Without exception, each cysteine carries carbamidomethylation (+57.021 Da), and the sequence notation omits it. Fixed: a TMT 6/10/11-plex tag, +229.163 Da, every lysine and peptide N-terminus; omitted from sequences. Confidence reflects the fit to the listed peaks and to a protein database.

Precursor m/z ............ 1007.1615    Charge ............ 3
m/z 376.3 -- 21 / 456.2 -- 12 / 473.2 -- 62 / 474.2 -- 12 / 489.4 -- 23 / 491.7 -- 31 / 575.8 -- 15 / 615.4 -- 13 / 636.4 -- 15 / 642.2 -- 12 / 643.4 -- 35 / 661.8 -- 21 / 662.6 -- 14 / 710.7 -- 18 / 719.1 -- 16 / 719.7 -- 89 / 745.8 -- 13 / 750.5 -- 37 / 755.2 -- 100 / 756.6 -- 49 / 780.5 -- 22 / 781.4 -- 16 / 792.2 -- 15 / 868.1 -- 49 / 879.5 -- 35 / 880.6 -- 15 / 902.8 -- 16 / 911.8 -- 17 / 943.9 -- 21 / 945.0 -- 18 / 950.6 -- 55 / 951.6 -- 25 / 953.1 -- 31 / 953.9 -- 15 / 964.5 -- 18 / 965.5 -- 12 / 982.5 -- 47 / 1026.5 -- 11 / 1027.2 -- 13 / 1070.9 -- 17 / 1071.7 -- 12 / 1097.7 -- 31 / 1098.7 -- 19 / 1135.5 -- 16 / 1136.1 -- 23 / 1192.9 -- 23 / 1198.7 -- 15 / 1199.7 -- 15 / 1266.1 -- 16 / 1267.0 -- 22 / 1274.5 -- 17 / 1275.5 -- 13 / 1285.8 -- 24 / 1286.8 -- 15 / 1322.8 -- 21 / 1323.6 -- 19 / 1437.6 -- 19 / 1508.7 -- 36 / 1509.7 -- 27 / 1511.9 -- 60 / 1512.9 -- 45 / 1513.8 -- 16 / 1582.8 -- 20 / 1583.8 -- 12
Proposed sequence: GADGLHSDPAGDDAPESTFAENFLK (99%)
Mods: only the fixed ones | Theoretical neutral mass: 3018.4613 Da | Share of listed intensity explained: 81% | From protein: Redoxin domain-containing protein (PECAL_2P08180, A0A8J2WUH8) | Position in protein: 144-168 | Species: Pelagomonas calceolata | Measured neutral mass: 3018.463 Da | Residues the ladder does not order: G1-D3, G4-L5, S7-D8, P9-A10, G11-D12, P15-E16
Ion assignments: 376.3 is y1, 473.2 is b3, 474.2 is b3 13C, 489.4 is y2, 491.7 is b8(2+), 575.8 is b10(2+), 615.4 is a5, 636.4 is y3, 643.4 is b5, 661.8 is b12(2+), 719.7 is b13(2+), 750.5 is y4, 755.2 is b14(2+), 756.6 is y11(2+), 780.5 is b6, 792.2 is y12(2+), 868.1 is b16(2+), 879.5 is y5, 880.6 is y5 13C, 911.8 is y24(3+) or b17(2+), 950.6 is y6, 951.6 is y6 13C, 953.1 is b18-H2O(2+), 964.5 is b8-H2O, 965.5 is b8-H2O 13C, 982.5 is b8, 1026.5 is b19-H2O(2+), 1070.9 is b20(2+), 1097.7 is y7, 1098.7 is y7 13C, 1135.5 is b21(2+), 1192.9 is b22(2+), 1198.7 is y8, 1266.1 is b23(2+), 1274.5 is y22(2+), 1285.8 is y9, 1286.8 is y9 13C, 1322.8 is b24(2+) or y23-H2O(2+), 1437.6 is b13, 1508.7 is b14, 1509.7 is b14 13C, 1511.9 is y11, 1512.9 is y11 13C, 1582.8 is y12, 1583.8 is y12 13C

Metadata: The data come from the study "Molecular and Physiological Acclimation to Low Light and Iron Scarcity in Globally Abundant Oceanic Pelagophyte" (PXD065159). The biological material was derived from Pelagomonas calceolata. Experimental condition: strain: CCMP1756; material: cells; medium: Aquil synthetic seawater; mixed conditions: iron replete, deplete and resupply at high and low light, day and night, plus pooled reference; fraction: 4. Protease for the digest: trypsin. Fragmentation was carried out by CID, with LTQ Orbitrap Velos as the instrument. Fragment m/z values are accurate only to about 0.5.